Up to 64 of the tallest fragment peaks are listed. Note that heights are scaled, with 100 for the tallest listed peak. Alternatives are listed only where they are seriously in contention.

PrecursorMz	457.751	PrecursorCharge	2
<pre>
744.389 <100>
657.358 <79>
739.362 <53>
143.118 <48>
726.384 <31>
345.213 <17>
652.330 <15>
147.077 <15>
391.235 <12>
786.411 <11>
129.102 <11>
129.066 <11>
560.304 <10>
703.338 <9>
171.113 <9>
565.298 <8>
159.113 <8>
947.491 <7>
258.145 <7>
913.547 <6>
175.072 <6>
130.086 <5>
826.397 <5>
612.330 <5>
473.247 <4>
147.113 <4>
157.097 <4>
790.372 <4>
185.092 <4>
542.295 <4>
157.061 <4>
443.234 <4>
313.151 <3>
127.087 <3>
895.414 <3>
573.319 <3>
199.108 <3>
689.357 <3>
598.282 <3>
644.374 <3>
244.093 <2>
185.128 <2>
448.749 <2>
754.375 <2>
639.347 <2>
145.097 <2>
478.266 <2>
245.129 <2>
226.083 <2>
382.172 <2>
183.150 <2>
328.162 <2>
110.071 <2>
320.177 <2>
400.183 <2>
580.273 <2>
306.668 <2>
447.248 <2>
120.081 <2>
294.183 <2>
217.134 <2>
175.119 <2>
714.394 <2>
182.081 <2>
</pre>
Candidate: GISPTNPTK - near certain
Chemical formula: C39H67N11O14; Intensity explained: 59%; Cleavages seen: 5 of 8; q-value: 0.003; Order taken from the database: G1-I2, T5-N6, P7-T8
Peak assignments: 129.102 -> y1-H2O, 130.086 -> y1-NH3, 143.118 -> a2, 147.113 -> y1, 157.097 -> SP-CO internal, 171.113 -> b2, 185.092 -> SP internal, 199.108 -> PT internal, 258.145 -> b3, 313.151 -> PTN internal, 320.177 -> y6-H2O++, 345.213 -> y3, 400.183 -> SPTN internal, 448.749 -> precursor-H2O++, 542.295 -> y5-H2O, 560.304 -> y5, 639.347 -> y6-H2O, 657.358 -> y6, 726.384 -> y7-H2O, 744.389 -> y7

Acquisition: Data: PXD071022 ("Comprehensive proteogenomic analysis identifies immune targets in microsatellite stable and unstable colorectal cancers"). The sample analysed here came from Homo sapiens. Experimental condition: material: primary tumor tissue (colon); clinical group: colorectal adenocarcinoma; extract: HLA class I peptides (W6/32 immunoprecipitation). The peptides were analyzed without enzymatic digestion. Data acquired on Orbitrap Ascend.